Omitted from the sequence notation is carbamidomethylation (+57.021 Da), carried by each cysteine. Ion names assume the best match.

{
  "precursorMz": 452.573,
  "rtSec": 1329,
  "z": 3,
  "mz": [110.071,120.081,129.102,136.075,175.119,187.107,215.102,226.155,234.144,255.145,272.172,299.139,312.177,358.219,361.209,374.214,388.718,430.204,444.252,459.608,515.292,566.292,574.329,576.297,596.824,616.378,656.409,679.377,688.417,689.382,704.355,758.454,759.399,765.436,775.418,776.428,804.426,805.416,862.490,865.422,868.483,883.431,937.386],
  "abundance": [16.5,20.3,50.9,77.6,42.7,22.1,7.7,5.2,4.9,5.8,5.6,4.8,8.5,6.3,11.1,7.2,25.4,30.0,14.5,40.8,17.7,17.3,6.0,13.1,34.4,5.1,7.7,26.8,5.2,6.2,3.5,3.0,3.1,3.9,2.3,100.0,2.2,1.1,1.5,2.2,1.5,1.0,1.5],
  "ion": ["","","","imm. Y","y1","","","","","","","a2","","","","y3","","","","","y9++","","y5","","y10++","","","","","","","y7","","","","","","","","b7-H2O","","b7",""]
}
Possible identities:
* YYDRLATVQAR, probability 0.99
Calculated monoisotopic mass: 1354.6993 Da
Bonds covered: 7 of 10
Neutral mass: 1354.697 Da
Order taken from the database: D3-R4, L5-A6, Q9-A10

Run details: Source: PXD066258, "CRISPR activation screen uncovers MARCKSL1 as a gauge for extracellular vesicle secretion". Sample origin: Homo sapiens. For digestion, trypsin was used. Precursors were fragmented using HCD.